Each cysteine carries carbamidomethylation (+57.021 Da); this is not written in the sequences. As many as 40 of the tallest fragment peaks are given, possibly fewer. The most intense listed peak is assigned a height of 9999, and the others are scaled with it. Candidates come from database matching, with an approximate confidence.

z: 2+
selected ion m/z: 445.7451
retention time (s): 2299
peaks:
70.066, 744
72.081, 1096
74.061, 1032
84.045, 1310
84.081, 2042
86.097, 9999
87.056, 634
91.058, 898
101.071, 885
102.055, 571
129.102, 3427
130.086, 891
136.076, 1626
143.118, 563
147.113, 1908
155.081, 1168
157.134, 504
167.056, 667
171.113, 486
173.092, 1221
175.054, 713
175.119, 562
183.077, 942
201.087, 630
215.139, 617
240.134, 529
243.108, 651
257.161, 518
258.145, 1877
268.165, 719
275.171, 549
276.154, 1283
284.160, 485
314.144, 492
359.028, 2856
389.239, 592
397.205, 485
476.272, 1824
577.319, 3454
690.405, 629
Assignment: EAITSIEK
Estimated probability: 99%
Elemental formula: C38H67N9O15
Monoisotopic mass: 889.4757 Da
Mass error: -0.0 ppm
Explained intensity: 67%
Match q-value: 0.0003
Order not shown by the fragments: E1-A2
Identified fragments:
* 147.113 = y1
* 276.154 = y2
* 389.239 = y3
* 476.272 = y4
* 577.319 = y5
* 690.405 = y6
* 201.087 = b2
* 129.102 = y1-H2O
* 130.086 = y1-NH3
* 258.145 = y2-H2O
* 183.077 = b2-H2O
* 397.205 = b4-H2O
* 102.055 = a1
* 173.092 = a2
* 215.139 = int. IT
* 74.061 = Imm-T
* 84.045 = Imm-E-H2O
* 84.081 = Imm-K-NH3
* 86.097 = Imm-L/I

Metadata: This one is from Segatella baroniae B14. Conditions of this sample: strain: B14; material: cells; medium: M2-B. The sample was digested using trypsin. The instrument was Q Exactive HF, and the fragmentation method was HCD.